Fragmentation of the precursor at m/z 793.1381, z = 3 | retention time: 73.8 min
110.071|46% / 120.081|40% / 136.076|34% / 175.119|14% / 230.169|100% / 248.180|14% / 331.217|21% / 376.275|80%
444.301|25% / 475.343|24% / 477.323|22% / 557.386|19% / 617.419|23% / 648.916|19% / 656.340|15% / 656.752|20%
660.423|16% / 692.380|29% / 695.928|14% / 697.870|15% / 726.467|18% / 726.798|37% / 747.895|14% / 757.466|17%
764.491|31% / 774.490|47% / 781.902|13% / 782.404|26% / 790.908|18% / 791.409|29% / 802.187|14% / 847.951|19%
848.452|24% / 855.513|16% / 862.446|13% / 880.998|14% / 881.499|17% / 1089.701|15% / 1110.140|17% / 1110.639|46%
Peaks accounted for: {"376.275": "y1", "617.419": "y3", "1089.701": "y5", "695.928": "y8++", "331.217": "b1", "444.301": "b2", "557.386": "b3", "757.466": "b5", "880.998": "b12++", "230.169": "tag ion", "881.499": "b12++ isotope"}
First choice: [TMT6plex]-TILAETEGMLK[TMT6plex]DLQK[TMT6plex] - 0.99
PTMs: a TMT 6/10/11-plex tag on the N-terminus, a TMT 6/10/11-plex tag on K11 and a TMT 6/10/11-plex tag on K15
Calculated mass: 2376.3907 Da
Intensity explained: 33%
Cleavages seen: 8 of 14
Protein match: Ribosome-binding protein 1 (Rrbp1, Q99PL5)
Residues: 1332-1346

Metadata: The sample is from Mus musculus. Sample conditions: strain: C57BL/6N; sex: male and female mixed in TMT set. Proteins were cut into peptides with trypsin. MS/MS on Orbitrap Exploris 240, fragmentation by HCD.